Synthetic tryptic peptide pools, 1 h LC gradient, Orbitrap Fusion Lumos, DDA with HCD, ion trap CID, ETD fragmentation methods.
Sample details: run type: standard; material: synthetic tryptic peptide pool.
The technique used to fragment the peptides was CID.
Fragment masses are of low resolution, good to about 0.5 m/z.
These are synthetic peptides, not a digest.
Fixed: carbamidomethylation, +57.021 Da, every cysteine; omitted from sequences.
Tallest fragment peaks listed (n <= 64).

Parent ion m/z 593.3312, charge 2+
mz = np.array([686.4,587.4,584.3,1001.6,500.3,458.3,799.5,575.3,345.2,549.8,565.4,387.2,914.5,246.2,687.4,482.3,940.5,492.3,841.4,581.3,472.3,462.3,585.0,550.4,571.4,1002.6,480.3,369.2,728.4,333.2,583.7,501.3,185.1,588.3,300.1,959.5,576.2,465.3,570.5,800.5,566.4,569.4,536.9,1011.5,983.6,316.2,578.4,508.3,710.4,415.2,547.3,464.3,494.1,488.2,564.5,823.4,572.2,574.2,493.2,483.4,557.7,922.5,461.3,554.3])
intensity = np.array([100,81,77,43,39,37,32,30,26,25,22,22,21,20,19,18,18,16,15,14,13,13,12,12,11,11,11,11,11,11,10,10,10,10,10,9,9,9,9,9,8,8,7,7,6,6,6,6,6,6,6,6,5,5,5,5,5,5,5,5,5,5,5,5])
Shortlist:
* SPSDLVELVAR 99%
Elemental formula: C51H88N14O18; Calculated mass: 1184.6401 Da; Matched intensity: 70%; Backbone bonds with an ion: 10 of 10; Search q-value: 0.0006; Cleavage: one end was not made by the enzyme
Ion assignments: 185.1 (b2+), 246.2 (y2+), 345.2 (y3+), 369.2 (b4-H2O+), 387.2 (b4+), 458.3 (y4+), 472.3 (a5+), 482.3 (b5-H2O+), 483.4 (b5-H2O+ 13C), 500.3 (b5+), 549.8 (y10++), 569.4 (y5-H2O+), 581.3 (b6-H2O+), 584.3 (p-H2O++), 587.4 (y5+), 588.3 (y5+ 13C), 686.4 (y6+), 687.4 (y6+ 13C), 710.4 (b7-H2O+), 728.4 (b7+), 799.5 (y7+), 800.5 (y7+ 13C), 823.4 (b8-H2O+), 841.4 (b8+), 914.5 (y8+), 922.5 (b9-H2O+), 940.5 (b9+), 1001.6 (y9+), 1002.6 (y9+ 13C), 1011.5 (b10+)